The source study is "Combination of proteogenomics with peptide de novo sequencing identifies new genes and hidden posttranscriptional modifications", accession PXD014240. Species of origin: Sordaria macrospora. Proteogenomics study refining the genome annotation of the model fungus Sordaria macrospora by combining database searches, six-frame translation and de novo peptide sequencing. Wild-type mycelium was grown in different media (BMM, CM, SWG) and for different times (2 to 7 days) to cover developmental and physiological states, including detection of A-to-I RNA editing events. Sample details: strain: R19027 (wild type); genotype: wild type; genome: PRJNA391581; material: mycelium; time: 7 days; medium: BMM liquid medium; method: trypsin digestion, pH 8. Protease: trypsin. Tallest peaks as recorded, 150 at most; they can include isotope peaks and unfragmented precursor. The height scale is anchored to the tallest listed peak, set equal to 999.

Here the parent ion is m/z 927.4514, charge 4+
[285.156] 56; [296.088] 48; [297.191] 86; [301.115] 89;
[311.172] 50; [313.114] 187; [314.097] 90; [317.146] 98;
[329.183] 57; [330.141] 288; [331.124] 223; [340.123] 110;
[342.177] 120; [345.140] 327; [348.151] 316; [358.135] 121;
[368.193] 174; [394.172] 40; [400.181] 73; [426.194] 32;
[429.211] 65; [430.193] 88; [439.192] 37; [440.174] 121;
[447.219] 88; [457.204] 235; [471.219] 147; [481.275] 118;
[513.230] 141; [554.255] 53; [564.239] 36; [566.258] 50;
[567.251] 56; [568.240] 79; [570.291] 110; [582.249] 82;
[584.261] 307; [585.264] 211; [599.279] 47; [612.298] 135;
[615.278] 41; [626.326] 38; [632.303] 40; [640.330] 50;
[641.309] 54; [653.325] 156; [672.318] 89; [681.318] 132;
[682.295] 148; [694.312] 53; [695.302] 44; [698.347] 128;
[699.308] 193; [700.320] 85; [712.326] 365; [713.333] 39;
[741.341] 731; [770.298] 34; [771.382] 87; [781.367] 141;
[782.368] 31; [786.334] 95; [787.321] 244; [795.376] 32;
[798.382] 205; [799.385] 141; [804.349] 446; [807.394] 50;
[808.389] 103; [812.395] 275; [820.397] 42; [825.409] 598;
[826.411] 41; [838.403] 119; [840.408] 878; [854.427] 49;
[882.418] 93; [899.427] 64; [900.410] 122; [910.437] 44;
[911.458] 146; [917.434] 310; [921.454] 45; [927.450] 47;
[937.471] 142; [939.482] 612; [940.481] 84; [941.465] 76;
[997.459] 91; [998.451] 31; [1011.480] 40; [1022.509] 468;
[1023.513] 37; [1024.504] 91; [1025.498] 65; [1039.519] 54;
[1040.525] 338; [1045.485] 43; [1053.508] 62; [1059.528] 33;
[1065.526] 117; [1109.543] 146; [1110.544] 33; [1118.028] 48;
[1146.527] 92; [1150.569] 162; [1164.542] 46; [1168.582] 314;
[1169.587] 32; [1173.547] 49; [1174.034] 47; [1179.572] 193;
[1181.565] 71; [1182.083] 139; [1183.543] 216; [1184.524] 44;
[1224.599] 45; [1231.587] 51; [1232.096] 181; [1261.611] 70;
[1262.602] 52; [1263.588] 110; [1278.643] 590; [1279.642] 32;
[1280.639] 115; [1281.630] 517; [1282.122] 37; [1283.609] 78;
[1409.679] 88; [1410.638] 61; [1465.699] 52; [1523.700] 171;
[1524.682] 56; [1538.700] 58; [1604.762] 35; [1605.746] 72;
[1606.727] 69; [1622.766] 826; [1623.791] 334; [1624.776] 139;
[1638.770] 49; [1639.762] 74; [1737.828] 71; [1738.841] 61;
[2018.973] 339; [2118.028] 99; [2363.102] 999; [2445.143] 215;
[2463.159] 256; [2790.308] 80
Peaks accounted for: 285.156 -> internal GQV, 297.191 -> internal PAK, 301.115 -> internal DGQ, 311.172 -> internal NVP, 317.146 -> a4, 329.183 -> internal AKE, 330.141 -> y3-H2O, 331.124 -> y3-NH3, 342.177 -> internal VQN, 345.140 -> b4, 348.151 -> y3, 358.135 -> internal GDGQ, 368.193 -> internal PAAQ, 400.181 -> internal DGQV, 429.211 -> y4-H2O, 430.193 -> y4-NH3, 447.219 -> y4, 481.275 -> internal PAAQI, 513.230 -> b6, 566.258 -> b7-H2O, 584.261 -> b7, 585.264 -> b7 iso1, 612.298 -> internal PAKEGE, 615.278 -> y6-NH3, 632.303 -> y6, 694.312 -> b8-H2O, 695.302 -> b8-NH3, 712.326 -> b8, 713.333 -> b8 iso1, 786.334 -> y8-H2O, 787.321 -> y8-NH3, 804.349 -> y8, 807.394 -> b9-H2O, 808.389 -> b9-NH3, 825.409 -> b9, 826.411 -> b9 iso1, 882.418 -> b10, 899.427 -> y9-H2O, 900.410 -> y9-NH3, 917.434 -> y9, 927.450 -> precursor⁴⁺, 997.459 -> b11, 1024.504 -> b21²⁺, 1045.485 -> y10, 1146.527 -> y11, 1164.542 -> b13-H2O, 1173.547 -> b24-NH3²⁺, 1231.587 -> b25²⁺, 1263.588 -> b14-H2O, 1409.679 -> b15, 1523.700 -> b16, 1604.762 -> b17-H2O, 1605.746 -> b17-NH3, 1622.766 -> b17, 1737.828 -> y34-NH3²⁺, 2363.102 -> b24, 2445.143 -> b25-NH3, 2790.308 -> b28
Suggested sequence: SAGEPAAQIGDGQVQNVPAKEGEEVVTQIGDGQVQNS
Confidence: 99%
Competing matches: none found
Calculated monoisotopic mass: 3705.7718 Da
Share of listed intensity explained: 42%
Source protein: DUF7907 domain-containing protein (SMACR_01984, A0A8S8ZJS3)
Protein positions: 242-278
Organism: Sordaria macrospora
Precursor neutral mass: 3705.776 Da
Termini: one end was not made by the enzyme
Order taken from the database: S1-E4, P5-A6, G12-Q15, P18-E21, G22-E24, G30-D31, G32-Q33, Q35-S37